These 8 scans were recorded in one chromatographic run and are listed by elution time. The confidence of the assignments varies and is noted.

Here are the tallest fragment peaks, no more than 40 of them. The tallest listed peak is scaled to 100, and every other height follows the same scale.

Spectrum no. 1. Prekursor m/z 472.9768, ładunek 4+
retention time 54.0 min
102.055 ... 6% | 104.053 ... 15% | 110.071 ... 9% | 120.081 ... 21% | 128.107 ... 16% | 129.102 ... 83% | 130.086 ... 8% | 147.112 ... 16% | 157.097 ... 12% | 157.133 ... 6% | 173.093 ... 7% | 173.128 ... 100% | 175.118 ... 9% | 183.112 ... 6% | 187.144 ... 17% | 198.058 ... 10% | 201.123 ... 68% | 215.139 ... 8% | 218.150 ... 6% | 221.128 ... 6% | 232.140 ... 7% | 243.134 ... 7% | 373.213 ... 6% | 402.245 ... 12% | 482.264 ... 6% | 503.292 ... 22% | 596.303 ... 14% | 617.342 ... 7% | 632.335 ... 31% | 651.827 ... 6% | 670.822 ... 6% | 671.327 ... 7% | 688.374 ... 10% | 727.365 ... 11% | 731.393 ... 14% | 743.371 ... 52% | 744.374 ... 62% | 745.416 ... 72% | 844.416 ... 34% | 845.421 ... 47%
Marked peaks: 104.05: immonium M, 110.07: immonium H, 120.08: immonium F, 129.10: a2, 130.09: y1-NH3, 147.11: y1, 157.10: b2, 670.82: y11++, 671.33: y11++ isotope, 727.37: y12++
Sequence: GVM[Oxidation]MLSHNIHDQQSFK as its M+1 isotope, 40%; or GVMM[Oxidation]LSHNIHDQQSFK as its M+1 isotope, 35%

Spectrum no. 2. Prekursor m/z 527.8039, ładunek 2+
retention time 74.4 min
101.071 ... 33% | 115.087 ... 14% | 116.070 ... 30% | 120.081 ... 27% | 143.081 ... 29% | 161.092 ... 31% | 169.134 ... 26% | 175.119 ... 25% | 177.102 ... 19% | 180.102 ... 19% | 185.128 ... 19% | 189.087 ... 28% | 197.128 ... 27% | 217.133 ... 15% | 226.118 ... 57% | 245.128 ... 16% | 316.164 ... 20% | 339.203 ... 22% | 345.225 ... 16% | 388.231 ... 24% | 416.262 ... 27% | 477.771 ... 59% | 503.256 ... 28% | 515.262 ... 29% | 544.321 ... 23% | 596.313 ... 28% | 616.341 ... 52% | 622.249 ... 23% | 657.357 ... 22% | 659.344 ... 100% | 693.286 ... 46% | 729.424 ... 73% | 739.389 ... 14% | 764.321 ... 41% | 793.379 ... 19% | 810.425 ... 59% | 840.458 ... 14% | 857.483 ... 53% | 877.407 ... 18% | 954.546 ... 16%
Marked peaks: 101.07: immonium Q, 169.13: a2, 175.12: y1, 197.13: b2, 339.20: internal PQL, 388.23: y3, 477.77: y8++, 503.26: y4, 616.34: y5, 729.42: y6, 840.46: y7-NH3, 857.48: y7
Sequence: VPQLLDVNR as its M+1 isotope, 50%; or VPQLIDVNR as its M+1 isotope, 50%

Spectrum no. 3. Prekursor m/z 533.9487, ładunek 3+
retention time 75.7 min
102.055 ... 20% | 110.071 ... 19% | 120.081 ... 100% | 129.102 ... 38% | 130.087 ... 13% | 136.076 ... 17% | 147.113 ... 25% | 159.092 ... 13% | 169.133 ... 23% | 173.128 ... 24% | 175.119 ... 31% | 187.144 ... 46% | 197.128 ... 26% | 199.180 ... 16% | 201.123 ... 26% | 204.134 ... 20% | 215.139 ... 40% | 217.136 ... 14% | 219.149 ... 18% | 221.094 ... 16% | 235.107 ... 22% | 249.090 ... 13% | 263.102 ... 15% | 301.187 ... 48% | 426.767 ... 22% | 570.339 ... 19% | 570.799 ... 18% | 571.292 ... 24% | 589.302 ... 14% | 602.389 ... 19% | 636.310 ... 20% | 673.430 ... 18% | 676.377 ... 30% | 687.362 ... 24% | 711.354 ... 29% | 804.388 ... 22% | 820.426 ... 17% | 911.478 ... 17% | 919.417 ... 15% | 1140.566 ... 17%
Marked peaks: 110.07: immonium H, 175.12: y1, 187.14: a2, 197.13: b2-H2O, 215.14: b2, 570.80: y11++, 636.31: y12++, 711.35: y6, 911.48: y8, 1140.57: y11
Sequence: ITLMTGASLGHNLDR as its M+1 isotope, 85%
Calculated monoisotopic mass: 1597.8246 Da

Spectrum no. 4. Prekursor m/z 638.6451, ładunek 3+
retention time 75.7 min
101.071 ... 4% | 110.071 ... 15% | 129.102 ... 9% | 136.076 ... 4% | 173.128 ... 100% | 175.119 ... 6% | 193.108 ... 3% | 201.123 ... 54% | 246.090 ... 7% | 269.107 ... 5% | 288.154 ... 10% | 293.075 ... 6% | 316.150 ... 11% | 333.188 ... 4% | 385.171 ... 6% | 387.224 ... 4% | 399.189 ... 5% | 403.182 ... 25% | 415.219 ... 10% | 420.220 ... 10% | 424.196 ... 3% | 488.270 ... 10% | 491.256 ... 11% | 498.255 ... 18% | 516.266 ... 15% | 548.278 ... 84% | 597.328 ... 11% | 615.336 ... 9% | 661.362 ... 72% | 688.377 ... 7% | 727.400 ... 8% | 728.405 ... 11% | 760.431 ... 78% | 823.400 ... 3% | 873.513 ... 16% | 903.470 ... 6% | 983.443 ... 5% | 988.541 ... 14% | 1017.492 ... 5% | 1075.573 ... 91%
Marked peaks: 110.07: immonium H, 136.08: immonium Y, 175.12: y1, 269.11: b2, 424.20: b8++, 688.38: y6, 903.47: y8
Sequence: HMGLVGDHYTNPMTLAR as its M+1 isotope, 50%

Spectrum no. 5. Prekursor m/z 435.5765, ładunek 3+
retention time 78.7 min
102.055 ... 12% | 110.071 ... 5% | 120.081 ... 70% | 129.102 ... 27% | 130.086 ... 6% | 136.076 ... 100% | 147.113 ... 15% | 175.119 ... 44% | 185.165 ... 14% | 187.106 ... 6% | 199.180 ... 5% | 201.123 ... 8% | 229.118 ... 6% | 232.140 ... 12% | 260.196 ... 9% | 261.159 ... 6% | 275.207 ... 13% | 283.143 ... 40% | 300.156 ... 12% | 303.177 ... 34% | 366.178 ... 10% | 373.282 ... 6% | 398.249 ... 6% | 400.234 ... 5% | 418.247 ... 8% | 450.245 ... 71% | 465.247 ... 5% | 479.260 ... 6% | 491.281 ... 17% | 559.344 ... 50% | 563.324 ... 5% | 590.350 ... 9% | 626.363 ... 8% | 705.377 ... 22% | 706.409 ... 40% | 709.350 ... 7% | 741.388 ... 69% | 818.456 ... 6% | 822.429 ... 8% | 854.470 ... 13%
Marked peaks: 120.08: immonium F, 175.12: y1, 201.12: internal LD-CO, 229.12: internal LD, 232.14: y2, 261.16: internal IF, 303.18: y3, 398.25: b3, 450.25: y4, 563.32: y5, 626.36: b5, 741.39: b6, 854.47: b7
Sequence: LRQLDDIFAGR as its M+1 isotope, 99%
Calculated monoisotopic mass: 1302.7044 Da

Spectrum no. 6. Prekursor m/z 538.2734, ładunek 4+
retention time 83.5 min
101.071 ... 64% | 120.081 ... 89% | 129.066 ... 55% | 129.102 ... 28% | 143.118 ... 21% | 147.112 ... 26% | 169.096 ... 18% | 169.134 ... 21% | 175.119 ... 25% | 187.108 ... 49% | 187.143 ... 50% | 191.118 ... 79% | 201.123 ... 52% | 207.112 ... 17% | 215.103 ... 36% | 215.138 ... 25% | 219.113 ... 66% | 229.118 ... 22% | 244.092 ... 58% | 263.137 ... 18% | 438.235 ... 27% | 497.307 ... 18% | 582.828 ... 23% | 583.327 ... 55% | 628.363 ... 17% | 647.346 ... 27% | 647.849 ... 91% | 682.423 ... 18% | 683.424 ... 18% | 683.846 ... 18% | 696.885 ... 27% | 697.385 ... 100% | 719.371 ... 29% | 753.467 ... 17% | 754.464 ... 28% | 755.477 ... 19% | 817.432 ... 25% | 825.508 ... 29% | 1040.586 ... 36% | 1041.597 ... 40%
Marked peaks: 175.12: y1, 187.11: a2, 215.10: b2, 683.85: y12++, 719.37: y13++, 817.43: y15++
Sequence: VDVSDPVAAWAEHNANLGKR as its M+1 isotope, 85%
Calculated monoisotopic mass: 2148.0712 Da

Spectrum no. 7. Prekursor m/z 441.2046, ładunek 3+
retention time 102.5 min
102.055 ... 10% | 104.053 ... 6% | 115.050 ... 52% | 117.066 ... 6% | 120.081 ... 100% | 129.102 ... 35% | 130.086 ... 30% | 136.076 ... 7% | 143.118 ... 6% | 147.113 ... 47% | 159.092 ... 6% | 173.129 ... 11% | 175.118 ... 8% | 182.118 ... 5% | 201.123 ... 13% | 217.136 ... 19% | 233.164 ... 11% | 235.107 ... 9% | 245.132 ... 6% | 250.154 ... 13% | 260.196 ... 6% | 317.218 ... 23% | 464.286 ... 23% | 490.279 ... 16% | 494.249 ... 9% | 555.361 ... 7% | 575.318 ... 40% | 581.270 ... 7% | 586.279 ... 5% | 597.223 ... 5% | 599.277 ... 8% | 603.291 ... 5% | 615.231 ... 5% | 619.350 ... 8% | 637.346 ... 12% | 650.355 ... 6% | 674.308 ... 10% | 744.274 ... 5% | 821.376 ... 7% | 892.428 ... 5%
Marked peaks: 115.05: b2, 120.08: immonium F, 129.10: y1-H2O, 130.09: y1-NH3, 147.11: y1, 260.20: y2, 317.22: y3, 464.29: y4, 494.25: y9-H2O++, 599.28: y5-H2O, 674.31: y6, 821.38: y7
Sequence: GGSDLAFGEFGLK + an aluminium ion in place of three protons (+23.958 Da) (site open), 90%

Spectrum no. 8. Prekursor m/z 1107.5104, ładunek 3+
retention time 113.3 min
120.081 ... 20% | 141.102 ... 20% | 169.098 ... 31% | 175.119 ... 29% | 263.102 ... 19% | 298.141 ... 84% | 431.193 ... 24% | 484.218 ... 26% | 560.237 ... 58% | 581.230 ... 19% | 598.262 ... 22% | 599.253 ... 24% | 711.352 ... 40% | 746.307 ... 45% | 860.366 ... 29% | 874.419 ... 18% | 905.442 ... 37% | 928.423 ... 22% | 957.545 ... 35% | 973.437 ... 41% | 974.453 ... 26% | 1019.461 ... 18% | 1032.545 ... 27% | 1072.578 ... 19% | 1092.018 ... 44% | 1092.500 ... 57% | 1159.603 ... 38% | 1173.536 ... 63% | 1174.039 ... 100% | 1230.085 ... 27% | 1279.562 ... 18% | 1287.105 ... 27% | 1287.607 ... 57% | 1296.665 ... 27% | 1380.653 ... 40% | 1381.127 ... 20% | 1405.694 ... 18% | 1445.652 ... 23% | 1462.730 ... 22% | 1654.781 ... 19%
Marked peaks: 120.08: immonium F, 141.10: internal PA-CO, 169.10: internal PA, 175.12: y1, 263.10: b2, 298.14: internal PAE, 431.19: b4, 484.22: internal PAEW, 560.24: b5, 598.26: internal PAEWN, 746.31: b6, 860.37: b7, 928.42: y18++, 957.55: y9, 973.44: b8, 1019.46: y20-NH3++, 1072.58: y10, 1092.02: y22++, 1159.60: y11, 1173.54: y23++, 1174.04: y23++ isotope, 1230.09: y24++, 1287.11: y25++, 1287.61: y25++ isotope, 1296.67: y12, 1445.65: b13-H2O
Sequence: FDPAEWNIYGAQASDGDNAHSDGNLSGQLLR as its M+2 isotope, 45%; or FDPAEWNIYGAQASDGDNAHSDGNLTGQLVR as its M+2 isotope, 45%

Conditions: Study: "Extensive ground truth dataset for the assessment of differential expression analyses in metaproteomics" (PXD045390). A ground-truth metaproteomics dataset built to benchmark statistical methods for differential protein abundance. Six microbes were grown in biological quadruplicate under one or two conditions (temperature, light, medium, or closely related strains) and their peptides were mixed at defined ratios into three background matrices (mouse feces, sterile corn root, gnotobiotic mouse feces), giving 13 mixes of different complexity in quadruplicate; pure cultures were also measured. Protease used: trypsin. Precursors were fragmented using HCD; instrument: Orbitrap Exploris 480.